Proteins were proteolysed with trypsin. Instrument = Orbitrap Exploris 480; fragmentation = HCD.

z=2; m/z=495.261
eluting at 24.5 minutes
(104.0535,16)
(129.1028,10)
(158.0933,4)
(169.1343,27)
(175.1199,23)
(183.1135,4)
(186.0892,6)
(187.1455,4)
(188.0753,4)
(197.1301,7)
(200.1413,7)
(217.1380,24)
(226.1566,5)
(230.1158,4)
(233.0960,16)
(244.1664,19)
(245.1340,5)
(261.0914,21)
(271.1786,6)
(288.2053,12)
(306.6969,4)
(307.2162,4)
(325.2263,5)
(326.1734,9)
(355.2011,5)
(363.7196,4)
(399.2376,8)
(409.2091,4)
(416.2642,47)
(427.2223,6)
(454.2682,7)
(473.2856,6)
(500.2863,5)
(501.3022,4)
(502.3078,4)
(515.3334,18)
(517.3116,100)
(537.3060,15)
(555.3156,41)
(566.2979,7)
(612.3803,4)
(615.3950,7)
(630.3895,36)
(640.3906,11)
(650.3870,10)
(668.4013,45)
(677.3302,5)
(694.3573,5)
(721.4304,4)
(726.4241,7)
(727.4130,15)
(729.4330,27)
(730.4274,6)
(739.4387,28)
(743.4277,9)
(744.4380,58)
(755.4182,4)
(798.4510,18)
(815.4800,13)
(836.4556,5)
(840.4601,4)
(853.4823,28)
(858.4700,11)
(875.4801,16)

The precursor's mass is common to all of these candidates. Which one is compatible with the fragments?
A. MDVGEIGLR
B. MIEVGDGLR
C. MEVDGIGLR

Option C.

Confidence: very strong, 99%
Fragment matches:
y1: 175.1199
y2: 288.2053
y5: 515.3334
y7: 729.4330
y8: 858.4700
b2: 261.0914
y1-NH3: 158.0933
y2-NH3: 271.1786
y8-H2O: 840.4601
a2: 233.0960
imm(M): 104.0535
Further peaks fit a co-eluting peptide: KPVETLANLTQLR [z=3] - b2 226.1566, b3 325.2263, y3 416.2642, b4 454.2682, y4 517.3116, b5 555.3156, b6 668.4013, b7 739.4387, y6 744.4380, y7 815.4800, b8 853.4823